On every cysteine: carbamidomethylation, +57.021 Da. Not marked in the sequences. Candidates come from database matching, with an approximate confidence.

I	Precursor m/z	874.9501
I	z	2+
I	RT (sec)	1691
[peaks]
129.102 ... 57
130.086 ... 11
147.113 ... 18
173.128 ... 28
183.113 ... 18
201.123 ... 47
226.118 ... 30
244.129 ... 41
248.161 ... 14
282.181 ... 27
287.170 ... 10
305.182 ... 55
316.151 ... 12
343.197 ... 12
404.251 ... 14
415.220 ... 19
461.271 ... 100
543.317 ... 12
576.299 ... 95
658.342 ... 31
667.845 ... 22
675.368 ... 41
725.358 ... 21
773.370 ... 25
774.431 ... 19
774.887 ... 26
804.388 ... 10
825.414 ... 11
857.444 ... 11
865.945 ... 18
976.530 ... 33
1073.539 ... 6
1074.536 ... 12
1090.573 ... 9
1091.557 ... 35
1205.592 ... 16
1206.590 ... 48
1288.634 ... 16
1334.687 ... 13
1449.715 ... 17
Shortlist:
1. VTVDKDN(+0.98)TTVVDGVGTK (confidence 99%)
Calculated mass: 1747.8840 Da; Bonds covered: 15 of 16; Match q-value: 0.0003; Source protein: Chaperonin GroEL 1 (groEL1, Q1D3Y5); Position in protein: 323-339; Precursor neutral mass: 1747.886 Da
Fragment ions:
- 461.271: y5
- 576.299: y6
- 129.102: y1-H2O
- 305.182: y3
- 1206.590: y12
- 201.123: b2
- 244.129: int DK
- 675.368: y7
- 1091.557: y11
- 976.530: y10
- 658.342: b6
- 173.128: a2
- 282.181: b3-H2O
- 774.887: y15++
- 773.370: b7
- 667.845: y13++
- 725.358: y14++
- 415.220: b4
- 774.431: y8
- 865.945: precursor-H2O++
- 183.113: b2-H2O
- 147.113: y1
- 1449.715: y14
- 1288.634: b12
- 404.251: y4
- 248.161: y2
- 1334.687: y13
- 316.151: int TVD
- 543.317: b5
- 343.197: int VDK
- 1074.536: b10
- 825.414: y16++
- 130.086: y1-NH3
- 287.170: y3-H2O
- 1073.539: y11-H2O

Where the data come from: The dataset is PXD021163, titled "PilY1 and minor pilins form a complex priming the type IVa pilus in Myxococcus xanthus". The sample was obtained from Myxococcus xanthus DK 1622. Recorded for this sample: strain: DK1622 derivative. Proteins were digested with trypsin. The experiment used Q Exactive as its mass spectrometer.